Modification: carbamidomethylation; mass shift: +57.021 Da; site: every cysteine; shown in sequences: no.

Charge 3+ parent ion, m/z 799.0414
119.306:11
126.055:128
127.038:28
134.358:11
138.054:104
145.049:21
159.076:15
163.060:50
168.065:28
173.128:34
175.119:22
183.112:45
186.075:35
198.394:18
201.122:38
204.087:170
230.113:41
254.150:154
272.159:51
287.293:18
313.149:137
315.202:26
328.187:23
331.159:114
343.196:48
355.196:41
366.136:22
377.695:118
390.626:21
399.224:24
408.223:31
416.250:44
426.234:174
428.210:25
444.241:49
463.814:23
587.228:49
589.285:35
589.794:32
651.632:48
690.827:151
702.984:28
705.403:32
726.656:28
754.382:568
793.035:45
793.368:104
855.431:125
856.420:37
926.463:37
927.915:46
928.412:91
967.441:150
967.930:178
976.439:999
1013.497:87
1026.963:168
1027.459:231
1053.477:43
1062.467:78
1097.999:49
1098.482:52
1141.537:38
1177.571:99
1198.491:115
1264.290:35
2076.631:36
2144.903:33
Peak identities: int(SA) = 159.076 | a2 = 173.128 | y1 = 175.119 | b2-H2O = 183.112 | b2 = 201.122 | int(SAA) = 230.113 | b3-H2O = 254.150 | b3 = 272.159 | a4 = 315.202 | int(SAAT) = 331.159 | b4 = 343.196 | y6²⁺ = 377.695 | a5 = 416.250 | b5-H2O = 426.234 | b5 = 444.241 | int(PGTSED) = 587.228 | y6 = 754.382 | prec-H2O³⁺ = 793.035 | prec-NH3³⁺ = 793.368 | y7 = 855.431 | y8 = 926.463 | y17²⁺ = 927.915 | y17²⁺ M+1 = 928.412 | y18-H2O²⁺ = 967.441 | y18-NH3²⁺ = 967.930 | y18²⁺ = 976.439 | y9 = 1013.497 | y19²⁺ = 1026.963 | y19²⁺ M+1 = 1027.459 | y20-H2O²⁺ = 1053.477 | y20²⁺ = 1062.467 | y21²⁺ = 1097.999
Assignment: LSAATPGTSEDHSQSATPPEQQR - 99%
Modifications: none | Theoretical neutral mass: 2394.1048 Da | Mass error: -1.0 ppm | Protein: Homeobox protein Hox-C4 (HOXC4, P09017) | Organism: Homo sapiens | Stretches of unproven order: L1-S2, G7-Q14, P18-Q22

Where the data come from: Species: Homo sapiens. MS/MS fragmentation: HCD.